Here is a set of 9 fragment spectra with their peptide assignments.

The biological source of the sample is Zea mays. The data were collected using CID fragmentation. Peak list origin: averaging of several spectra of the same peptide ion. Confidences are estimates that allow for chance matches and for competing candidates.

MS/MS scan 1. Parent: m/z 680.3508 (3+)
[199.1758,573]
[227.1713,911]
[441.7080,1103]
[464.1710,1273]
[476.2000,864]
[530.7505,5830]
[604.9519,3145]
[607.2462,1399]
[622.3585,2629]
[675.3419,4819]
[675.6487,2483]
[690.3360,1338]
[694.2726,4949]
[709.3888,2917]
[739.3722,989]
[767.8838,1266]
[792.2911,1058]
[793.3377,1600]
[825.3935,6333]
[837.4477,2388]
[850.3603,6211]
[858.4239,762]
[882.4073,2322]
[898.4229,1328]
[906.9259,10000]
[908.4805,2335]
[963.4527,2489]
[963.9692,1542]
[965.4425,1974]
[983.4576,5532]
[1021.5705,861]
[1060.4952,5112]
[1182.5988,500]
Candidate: LLYN(deam)GQPAC(cam)LAQSPQLHK, confident, 99%
Matched peaks:
199.18: a(2)
227.17: b(2)
464.17: int(YN(deam)GQ)
604.95: y(16)³⁺
622.36: y(5)
675.34: y(12)²⁺
690.34: b(6)
709.39: y(6)
739.37: y(13)²⁺
767.88: y(14)²⁺
825.39: y(15)²⁺
837.45: y(7)
858.42: b(8)
906.93: y(16)²⁺
908.48: y(8)
1021.57: y(9)

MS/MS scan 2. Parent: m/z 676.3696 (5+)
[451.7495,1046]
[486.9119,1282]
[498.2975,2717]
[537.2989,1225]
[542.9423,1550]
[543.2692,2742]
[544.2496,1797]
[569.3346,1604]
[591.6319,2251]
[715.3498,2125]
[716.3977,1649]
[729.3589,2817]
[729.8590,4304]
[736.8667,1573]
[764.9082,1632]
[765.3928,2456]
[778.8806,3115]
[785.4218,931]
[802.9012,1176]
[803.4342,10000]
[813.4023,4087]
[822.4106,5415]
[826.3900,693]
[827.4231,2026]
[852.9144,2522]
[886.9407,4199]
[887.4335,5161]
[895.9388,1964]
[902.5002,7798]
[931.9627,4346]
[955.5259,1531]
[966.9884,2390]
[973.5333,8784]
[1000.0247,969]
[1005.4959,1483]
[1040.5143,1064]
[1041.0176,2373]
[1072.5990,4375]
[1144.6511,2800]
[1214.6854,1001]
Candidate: LLFPVALC(cam)HGIGHITSNVSFAAVAVSFAHTIK, probable, 90%
Matched peaks:
451.75: y(8)²⁺
498.30: y(4)
569.33: y(5)
716.40: y(6)
764.91: b(14)²⁺
785.42: y(7)-H2O
803.43: y(7)
902.50: y(8)
955.53: y(9)-H2O
973.53: y(9)
1000.02: b(19)-H2O²⁺
1072.60: y(10)
1214.69: y(12)

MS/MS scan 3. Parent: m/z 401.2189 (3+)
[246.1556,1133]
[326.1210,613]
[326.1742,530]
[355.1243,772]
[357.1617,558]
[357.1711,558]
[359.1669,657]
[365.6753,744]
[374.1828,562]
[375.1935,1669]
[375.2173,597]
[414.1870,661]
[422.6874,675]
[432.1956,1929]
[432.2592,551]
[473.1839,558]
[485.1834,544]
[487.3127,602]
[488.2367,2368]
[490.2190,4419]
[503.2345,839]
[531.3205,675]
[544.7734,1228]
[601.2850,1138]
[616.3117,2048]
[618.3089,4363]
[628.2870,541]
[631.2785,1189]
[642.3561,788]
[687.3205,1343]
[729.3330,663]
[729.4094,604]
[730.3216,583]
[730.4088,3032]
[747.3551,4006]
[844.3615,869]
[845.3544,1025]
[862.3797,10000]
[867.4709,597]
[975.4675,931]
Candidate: LLLDEKDEAR, confident, 99%
Matched peaks:
246.16: y(2)
365.68: y(6)-NH3²⁺
374.18: y(6)²⁺
375.19: y(3)
422.69: y(7)-H2O²⁺
473.18: y(4)-NH3
488.24: y(8)²⁺
490.22: y(4)
544.77: y(9)²⁺
601.29: y(5)-NH3
618.31: y(5)
729.33: y(6)-H2O
730.32: y(6)-NH3
747.36: y(6)
844.36: y(7)-H2O
845.35: y(7)-NH3
862.38: y(7)
975.47: y(8)

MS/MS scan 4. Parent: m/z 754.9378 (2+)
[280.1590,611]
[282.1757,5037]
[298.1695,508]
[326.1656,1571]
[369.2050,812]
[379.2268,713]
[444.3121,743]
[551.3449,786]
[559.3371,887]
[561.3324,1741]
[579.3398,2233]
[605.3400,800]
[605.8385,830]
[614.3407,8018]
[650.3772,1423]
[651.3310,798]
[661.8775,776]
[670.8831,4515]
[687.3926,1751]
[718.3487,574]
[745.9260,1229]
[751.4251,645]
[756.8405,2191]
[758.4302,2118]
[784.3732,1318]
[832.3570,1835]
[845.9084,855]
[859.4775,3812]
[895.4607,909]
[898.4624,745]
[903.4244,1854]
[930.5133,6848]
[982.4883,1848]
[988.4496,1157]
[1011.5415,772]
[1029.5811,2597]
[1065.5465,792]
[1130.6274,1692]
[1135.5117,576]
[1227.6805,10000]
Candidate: PALPTVATAQDLIAK, confident, 99%
Matched peaks:
280.16: int(PTV-H2O)
282.18: b(3)
298.17: int(PTV)
369.21: int(PTVA)
379.23: b(4)
444.31: y(4)
551.34: a(6)
559.34: y(5)
561.33: b(6)-H2O
579.34: b(6)
605.34: y(12)-H2O²⁺
605.84: y(12)-H2O²⁺ M+1
614.34: y(12)²⁺
650.38: b(7)
661.88: y(13)-H2O²⁺
670.88: y(13)²⁺
687.39: y(6)
745.93: precursor-H2O²⁺
751.43: b(8)
758.43: y(7)
859.48: y(8)
930.51: y(9)
1029.58: y(10)
1065.55: b(11)
1130.63: y(11)
1227.68: y(12)

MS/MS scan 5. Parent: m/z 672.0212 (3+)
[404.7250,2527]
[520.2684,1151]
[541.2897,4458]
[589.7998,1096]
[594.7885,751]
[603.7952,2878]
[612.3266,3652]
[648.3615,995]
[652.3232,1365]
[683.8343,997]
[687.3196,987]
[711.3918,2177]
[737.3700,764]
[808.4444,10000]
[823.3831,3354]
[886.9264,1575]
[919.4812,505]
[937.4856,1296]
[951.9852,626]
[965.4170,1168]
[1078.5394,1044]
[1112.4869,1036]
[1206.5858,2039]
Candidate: LKDYKPSSSAEPVAPAEPK, confident, 99%
Matched peaks:
404.73: y(8)²⁺
520.27: b(4)
541.29: y(5)
594.79: b(11)-H2O²⁺
603.80: b(11)²⁺
612.33: y(6)
648.36: b(5)
652.32: b(12)²⁺
683.83: y(14)²⁺
711.39: y(7)
737.37: b(14)²⁺
808.44: y(8)
886.93: y(17)²⁺
919.48: b(8)
937.49: y(9)
1206.59: b(11)

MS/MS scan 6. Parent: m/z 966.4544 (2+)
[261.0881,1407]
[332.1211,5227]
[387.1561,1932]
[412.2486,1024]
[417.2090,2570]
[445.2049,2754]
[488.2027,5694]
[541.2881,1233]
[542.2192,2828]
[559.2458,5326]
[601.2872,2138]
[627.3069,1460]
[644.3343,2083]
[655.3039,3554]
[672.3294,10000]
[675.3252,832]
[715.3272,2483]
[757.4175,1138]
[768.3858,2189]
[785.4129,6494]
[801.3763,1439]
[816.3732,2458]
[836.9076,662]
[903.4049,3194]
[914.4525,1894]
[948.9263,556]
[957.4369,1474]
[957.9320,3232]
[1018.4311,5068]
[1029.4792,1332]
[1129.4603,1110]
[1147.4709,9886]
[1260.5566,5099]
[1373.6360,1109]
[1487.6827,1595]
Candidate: MEAINLIEDSTNITSSGH, confident, 99%
Matched peaks:
261.09: b(2)
332.12: b(3)
387.16: y(4)
412.25: int(AINL)
417.21: a(4)
445.20: b(4)
488.20: y(5)
542.22: b(5)-NH3
559.25: b(5)
601.29: y(6)
644.33: a(6)
655.30: b(6)-NH3
672.33: b(6)
715.33: y(7)
757.42: a(7)
768.39: b(7)-NH3
785.41: b(7)
816.37: y(8)
903.40: y(9)
914.45: b(8)
957.44: precursor-H2O²⁺
957.93: precursor-NH3²⁺
1018.43: y(10)
1029.48: b(9)
1129.46: y(11)-H2O
1147.47: y(11)
1260.56: y(12)
1373.64: y(13)
1487.68: y(14)

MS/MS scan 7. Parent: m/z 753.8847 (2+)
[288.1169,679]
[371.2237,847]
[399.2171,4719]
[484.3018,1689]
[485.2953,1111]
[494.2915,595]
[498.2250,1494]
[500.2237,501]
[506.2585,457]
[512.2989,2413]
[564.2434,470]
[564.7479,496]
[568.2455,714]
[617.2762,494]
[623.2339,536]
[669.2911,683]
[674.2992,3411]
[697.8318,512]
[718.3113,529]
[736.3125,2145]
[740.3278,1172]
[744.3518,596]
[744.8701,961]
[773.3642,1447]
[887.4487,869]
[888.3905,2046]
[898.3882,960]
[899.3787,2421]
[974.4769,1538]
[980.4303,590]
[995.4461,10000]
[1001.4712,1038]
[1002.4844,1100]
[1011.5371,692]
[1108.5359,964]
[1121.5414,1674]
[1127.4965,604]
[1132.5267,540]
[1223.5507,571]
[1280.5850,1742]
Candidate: LIGDIPSAATC(cam)FNK, confident, 99%
Matched peaks:
371.22: a(4)
399.22: b(4)
484.30: a(5)
494.29: b(5)-H2O
498.23: y(9)²⁺
512.30: b(5)
568.25: y(4)
669.29: y(5)
740.33: y(6)
744.87: precursor-H2O²⁺
898.39: y(8)
995.45: y(9)
1108.54: y(10)
1223.55: y(11)

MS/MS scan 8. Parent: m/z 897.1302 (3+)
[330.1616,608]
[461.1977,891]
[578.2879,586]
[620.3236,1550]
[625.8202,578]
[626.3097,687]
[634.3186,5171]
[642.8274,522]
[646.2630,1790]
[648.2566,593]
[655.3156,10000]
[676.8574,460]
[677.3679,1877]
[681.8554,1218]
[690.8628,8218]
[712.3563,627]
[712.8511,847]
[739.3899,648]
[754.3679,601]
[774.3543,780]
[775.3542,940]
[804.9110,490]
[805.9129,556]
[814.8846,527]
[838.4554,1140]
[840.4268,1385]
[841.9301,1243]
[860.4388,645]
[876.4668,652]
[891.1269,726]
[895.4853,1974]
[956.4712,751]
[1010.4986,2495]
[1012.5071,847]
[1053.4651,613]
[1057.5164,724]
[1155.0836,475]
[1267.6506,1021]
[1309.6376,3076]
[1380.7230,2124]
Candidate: PSGC(cam)MLKPVPSIIPMADGGSSLLSFK, probable, 90%
Matched peaks:
625.82: b(12)-NH3²⁺
634.32: b(12)²⁺
646.26: b(6)
655.32: y(13)²⁺
677.37: y(6)-NH3
681.86: b(13)-H2O²⁺
690.86: b(13)²⁺
739.39: b(14)²⁺
774.35: b(7)
804.91: b(15)²⁺
838.46: y(8)
840.43: b(16)²⁺
860.44: y(17)²⁺
891.13: precursor-H2O³⁺
895.49: y(9)
1010.50: y(10)
1155.08: b(23)²⁺
1267.65: b(12)
1309.64: y(13)
1380.72: b(13)

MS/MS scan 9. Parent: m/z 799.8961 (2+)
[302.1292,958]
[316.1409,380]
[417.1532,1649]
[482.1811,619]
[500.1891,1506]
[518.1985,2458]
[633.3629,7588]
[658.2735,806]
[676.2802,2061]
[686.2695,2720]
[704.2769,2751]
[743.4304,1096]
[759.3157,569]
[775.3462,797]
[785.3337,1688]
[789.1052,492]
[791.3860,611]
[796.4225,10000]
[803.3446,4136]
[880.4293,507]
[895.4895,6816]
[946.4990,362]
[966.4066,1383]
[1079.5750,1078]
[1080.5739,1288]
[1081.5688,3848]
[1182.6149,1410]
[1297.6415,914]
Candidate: N(deam)SVDTWVYPTLFR, confident, 99%
Matched peaks:
302.13: b(3)
316.14: int(VDT)
417.15: b(4)
500.19: b(5)-H2O
518.20: b(5)
633.36: y(5)
676.28: a(6)
686.27: b(6)-H2O
704.28: b(6)
775.35: a(7)
785.33: b(7)-H2O
796.42: y(6)
803.34: b(7)
895.49: y(7)
966.41: b(8)
1081.57: y(8)
1182.61: y(9)
1297.64: y(10)